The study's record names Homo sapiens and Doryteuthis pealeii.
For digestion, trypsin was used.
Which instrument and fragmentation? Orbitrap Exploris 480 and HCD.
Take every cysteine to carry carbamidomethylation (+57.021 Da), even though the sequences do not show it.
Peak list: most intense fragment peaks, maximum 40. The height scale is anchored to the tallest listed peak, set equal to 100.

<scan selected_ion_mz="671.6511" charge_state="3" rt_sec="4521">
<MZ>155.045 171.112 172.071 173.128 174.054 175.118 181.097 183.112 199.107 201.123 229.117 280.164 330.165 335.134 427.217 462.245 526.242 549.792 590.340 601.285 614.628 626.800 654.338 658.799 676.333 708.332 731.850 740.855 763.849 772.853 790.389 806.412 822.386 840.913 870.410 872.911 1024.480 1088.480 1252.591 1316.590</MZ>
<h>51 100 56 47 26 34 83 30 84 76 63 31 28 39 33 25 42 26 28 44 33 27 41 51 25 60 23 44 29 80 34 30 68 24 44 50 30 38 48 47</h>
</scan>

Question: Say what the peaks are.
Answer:
  175.12 y1 +R
  526.24 y4 +GM[Oxidation]F
  654.34 y5 +K
  870.41 y7 +TD
  1088.48 y8 +W[Dioxidation]
  601.29 y9++ +L
  1316.59 y10 +D
  658.80 y10++
  708.33 y11++ +V
  822.39 y13++ +VE
  872.91 y14++ +T
  614.63 y15+++ +P
  172.07 b2 +GN
  462.25 y4-CH4SO
  590.34 y5-CH4SO
  806.41 y7-CH4SO
  1024.48 y8-CH4SO
  1252.59 y10-CH4SO
  626.80 y10-CH4SO++
  676.33 y11-CH4SO++
  790.39 y13-CH4SO++
  840.91 y14-CH4SO++
  155.05 b2-NH3
  171.11 PT-CO internal
  173.13 TV-CO internal
  181.10 PT-H2O internal
  183.11 TV-H2O internal
  199.11 PT internal
  201.12 TV internal
  229.12 VE internal
  330.17 TVE internal
  427.22 PTVE internal

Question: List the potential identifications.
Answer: GNPTVEVDLW[Dioxidation]TDKGM[Oxidation]FR (confidence 0.90)